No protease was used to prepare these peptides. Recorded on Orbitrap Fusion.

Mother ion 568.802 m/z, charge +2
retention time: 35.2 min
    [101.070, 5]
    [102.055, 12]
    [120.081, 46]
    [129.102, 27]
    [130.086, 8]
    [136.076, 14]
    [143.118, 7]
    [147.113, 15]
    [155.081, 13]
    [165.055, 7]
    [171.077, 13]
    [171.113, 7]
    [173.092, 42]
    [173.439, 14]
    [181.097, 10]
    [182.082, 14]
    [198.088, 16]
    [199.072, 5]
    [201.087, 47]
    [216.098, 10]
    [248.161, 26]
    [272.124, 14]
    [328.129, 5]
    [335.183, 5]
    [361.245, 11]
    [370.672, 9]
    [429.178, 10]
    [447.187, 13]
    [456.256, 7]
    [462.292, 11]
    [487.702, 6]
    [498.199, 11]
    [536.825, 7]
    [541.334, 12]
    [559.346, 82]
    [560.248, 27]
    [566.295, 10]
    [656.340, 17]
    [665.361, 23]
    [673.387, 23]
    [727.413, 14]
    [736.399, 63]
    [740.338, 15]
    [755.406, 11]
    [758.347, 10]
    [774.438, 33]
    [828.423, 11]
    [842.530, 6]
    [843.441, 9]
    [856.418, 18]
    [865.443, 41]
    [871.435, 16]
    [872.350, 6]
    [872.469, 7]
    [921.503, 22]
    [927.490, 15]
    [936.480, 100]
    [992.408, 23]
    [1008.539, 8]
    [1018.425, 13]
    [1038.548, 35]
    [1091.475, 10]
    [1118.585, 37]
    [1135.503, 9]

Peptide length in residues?
Length: 10 residues.

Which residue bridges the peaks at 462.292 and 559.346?
The residue mass of proline (P) is 97.053, which matches the gap of 97.054.

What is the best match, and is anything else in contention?
QSFTNPTLTK
ID confidence: secure
Also possible: none close

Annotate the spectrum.
101.070 (a1), 120.081 (immonium F), 129.102 (y1-H2O), 130.086 (y1-NH3), 147.113 (y1), 198.088 (b2-H2O), 199.072 (b2-NH3), 216.098 (b2), 248.161 (y2), 361.245 (y3), 447.187 (b4-NH3), 462.292 (y4), 541.334 (y5-H2O), 559.346 (y5), 560.248 (b5-H2O), 673.387 (y6), 758.347 (b7-H2O), 774.438 (y7), 871.435 (b8-H2O), 921.503 (y8), 1008.539 (y9)
Looks chimeric with: AEAEAVREVY (2+), giving 182.082 (y1), 201.087 (b2), 272.124 (b3), 566.295 (y4), 665.361 (y5), 736.399 (y6), 856.418 (b8), 865.443 (y7), 936.480 (y8)